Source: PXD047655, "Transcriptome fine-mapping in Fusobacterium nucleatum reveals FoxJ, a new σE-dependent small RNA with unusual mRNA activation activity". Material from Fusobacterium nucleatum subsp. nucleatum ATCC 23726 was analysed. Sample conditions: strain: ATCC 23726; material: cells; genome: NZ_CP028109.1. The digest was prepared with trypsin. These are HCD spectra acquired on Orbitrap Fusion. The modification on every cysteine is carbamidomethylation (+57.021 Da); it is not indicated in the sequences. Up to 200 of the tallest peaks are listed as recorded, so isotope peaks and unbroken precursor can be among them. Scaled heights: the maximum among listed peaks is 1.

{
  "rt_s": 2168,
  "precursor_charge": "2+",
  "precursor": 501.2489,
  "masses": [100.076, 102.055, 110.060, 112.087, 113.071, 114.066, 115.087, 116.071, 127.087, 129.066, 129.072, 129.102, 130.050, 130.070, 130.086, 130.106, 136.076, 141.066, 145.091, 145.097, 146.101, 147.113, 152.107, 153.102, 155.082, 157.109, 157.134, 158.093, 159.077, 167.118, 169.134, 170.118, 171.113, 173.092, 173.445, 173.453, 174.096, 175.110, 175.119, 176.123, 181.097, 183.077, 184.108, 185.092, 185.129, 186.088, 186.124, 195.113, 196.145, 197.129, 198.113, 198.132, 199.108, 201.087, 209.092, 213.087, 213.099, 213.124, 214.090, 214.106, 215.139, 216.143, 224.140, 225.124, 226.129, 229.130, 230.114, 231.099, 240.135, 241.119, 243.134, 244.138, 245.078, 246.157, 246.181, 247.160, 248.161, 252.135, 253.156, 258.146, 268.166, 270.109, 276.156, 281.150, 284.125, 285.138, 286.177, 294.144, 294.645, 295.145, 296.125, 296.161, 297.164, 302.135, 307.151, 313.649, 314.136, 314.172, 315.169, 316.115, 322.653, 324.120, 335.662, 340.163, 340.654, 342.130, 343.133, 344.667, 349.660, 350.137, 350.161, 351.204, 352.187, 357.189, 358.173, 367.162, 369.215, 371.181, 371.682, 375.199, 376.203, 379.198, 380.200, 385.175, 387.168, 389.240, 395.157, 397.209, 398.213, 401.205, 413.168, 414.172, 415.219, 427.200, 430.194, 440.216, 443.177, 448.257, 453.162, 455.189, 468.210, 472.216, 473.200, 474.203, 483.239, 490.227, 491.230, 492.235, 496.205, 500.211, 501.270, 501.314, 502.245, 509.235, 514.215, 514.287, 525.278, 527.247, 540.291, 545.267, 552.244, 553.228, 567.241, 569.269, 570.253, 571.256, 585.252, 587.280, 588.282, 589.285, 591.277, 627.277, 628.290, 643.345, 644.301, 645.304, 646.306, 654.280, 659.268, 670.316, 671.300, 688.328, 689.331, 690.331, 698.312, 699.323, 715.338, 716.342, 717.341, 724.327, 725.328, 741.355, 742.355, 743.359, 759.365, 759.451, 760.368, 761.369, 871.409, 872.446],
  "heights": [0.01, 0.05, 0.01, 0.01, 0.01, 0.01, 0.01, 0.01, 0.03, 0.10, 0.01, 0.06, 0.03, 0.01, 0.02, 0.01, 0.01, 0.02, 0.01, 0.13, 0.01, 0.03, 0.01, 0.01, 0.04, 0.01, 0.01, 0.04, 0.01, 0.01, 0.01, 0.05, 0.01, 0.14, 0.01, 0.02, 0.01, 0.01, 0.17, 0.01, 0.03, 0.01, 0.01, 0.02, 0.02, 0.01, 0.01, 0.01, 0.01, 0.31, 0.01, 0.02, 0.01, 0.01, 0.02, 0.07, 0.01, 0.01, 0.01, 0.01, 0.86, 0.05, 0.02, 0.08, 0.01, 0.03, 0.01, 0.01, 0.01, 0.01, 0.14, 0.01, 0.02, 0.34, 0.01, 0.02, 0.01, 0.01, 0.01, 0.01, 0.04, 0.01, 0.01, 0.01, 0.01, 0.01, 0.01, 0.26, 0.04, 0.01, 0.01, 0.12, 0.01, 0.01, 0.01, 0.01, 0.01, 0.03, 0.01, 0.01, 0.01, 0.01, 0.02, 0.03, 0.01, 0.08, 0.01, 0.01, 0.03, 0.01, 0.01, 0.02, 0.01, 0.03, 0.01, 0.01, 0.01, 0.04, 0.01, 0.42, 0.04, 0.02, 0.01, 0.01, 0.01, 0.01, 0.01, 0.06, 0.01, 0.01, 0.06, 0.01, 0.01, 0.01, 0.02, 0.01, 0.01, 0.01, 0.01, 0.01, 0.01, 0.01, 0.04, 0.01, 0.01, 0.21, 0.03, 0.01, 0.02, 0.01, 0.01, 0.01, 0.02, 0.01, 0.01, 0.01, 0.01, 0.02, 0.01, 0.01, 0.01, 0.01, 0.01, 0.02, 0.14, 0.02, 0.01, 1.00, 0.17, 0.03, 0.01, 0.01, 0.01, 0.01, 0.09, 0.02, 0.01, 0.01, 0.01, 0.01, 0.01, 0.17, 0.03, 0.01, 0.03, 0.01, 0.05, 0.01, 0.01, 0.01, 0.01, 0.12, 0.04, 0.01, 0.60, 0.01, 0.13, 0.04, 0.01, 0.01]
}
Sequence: EIATPDEAR
Certainty: high, 99%
Not ruled out: none close
Modified residues: none
Molecular formula: C41H68N12O17
Mass error: +0.7 ppm
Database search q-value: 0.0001
Organism: Fusobacterium nucleatum
Observed mass: 1000.483 Da
Order not shown by the fragments: none
Marked peaks: 175.119 y1, 246.157 y2, 375.199 y3, 490.227 y4, 587.280 y5, 294.144 y5++, 688.328 y6, 344.667 y6++, 759.365 y7, 872.446 y8, 243.134 b2, 314.172 b3, 415.219 b4, 157.109 y1-H2O, 158.093 y1-NH3, 229.130 y2-NH3, 357.189 y3-H2O, 358.173 y3-NH3, 472.216 y4-H2O, 473.200 y4-NH3, 569.269 y5-H2O, 570.253 y5-NH3, 285.138 y5-H2O++, 670.316 y6-H2O, 671.300 y6-NH3, 335.662 y6-H2O++, 741.355 y7-H2O, 371.181 y7-H2O++, 225.124 b2-H2O, 296.161 b3-H2O, 397.209 b4-H2O, 102.055 a1, 215.139 a2, 286.177 a3, 145.097 int AT-CO, 155.082 int AT-H2O, 157.134 int IA-CO, 171.113 int TP-CO, 173.092 int AT, 181.097 int TP-H2O, 183.077 int EA-H2O, 185.092 int PD-CO, 185.129 int IA, 199.108 int TP, 201.087 int EA, 213.087 int PD, 245.078 int DE, 296.125 int TPD-H2O, 314.136 int TPD, 316.115 int DEA, 324.120 int PDE-H2O, 342.130 int PDE, 385.175 int ATPD, 413.168 int PDEA, 443.177 int TPDE, 112.087 imm R-NH3, 146.101 int AT-CO isotope, 174.096 int AT isotope, 176.123 y1 isotope, 214.090 int PD isotope, 216.143 a2 isotope, 226.129 b2-H2O isotope, 244.138 b2 isotope, 247.160 y2 isotope, 248.161 y2 2nd isotope, 294.645 y5++ isotope, 295.145 y5++ 2nd isotope, 297.164 b3-H2O isotope, 343.133 int PDE isotope, 371.682 y7-H2O++ isotope, 376.203 y3 isotope, 398.213 b4-H2O isotope, 414.172 int PDEA isotope, 474.203 y4-NH3 isotope, 491.230 y4 isotope, 492.235 y4 2nd isotope, 571.256 y5-NH3 isotope, 588.282 y5 isotope, 589.285 y5 2nd isotope, 689.331 y6 isotope, 690.331 y6 2nd isotope, 742.355 y7-H2O isotope, 743.359 y7-H2O 2nd isotope, 760.368 y7 isotope, 761.369 y7 2nd isotope